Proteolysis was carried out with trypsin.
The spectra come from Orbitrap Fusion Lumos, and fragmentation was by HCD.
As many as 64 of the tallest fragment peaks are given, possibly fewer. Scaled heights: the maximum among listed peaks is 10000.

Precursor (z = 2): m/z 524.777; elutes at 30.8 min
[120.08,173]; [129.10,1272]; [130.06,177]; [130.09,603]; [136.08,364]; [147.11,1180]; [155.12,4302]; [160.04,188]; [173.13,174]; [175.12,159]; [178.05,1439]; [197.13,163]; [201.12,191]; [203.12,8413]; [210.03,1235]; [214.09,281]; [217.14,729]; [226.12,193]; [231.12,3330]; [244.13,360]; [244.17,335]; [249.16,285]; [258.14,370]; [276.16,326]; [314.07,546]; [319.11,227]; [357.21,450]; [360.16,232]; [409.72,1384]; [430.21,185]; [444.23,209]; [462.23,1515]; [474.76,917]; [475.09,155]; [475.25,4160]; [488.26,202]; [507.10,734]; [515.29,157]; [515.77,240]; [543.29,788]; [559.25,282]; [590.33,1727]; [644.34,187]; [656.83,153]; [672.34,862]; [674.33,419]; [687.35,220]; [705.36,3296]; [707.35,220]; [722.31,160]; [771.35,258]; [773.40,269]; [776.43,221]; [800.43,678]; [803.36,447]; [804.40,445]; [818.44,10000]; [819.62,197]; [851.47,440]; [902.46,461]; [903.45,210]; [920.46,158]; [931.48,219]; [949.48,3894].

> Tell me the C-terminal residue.
That is lysine (K).

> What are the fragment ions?
147.11,y1
276.16,y2
462.23,y3
590.33,y4
705.36,y5
818.44,y6
409.72,y6^2
949.48,y7
475.25,y7^2
231.12,b2
773.40,b6
129.10,y1-H2O
130.09,y1-NH3
258.14,y2-H2O
444.23,y3-H2O
687.35,y5-H2O
800.43,y6-H2O
931.48,y7-H2O
203.12,a2
515.77,prec-H2O^2
244.13,int DK
357.21,int LDK
360.16,int MLD
430.21,int DKW
543.29,int LDKW
559.25,int DKWE

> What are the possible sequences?
1. VMLDKWEK, probability 99%

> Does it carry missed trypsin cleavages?
1, located after K5.

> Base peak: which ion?
The signal at m/z 818.44 corresponds to y6, namely the last 6 residues (LDKWEK), charge 1+.

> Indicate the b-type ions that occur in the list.
b2 and b6.

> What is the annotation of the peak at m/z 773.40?
That peak, m/z 773.40, is b6: the first 6 residues (VMLDKW), charge 1+.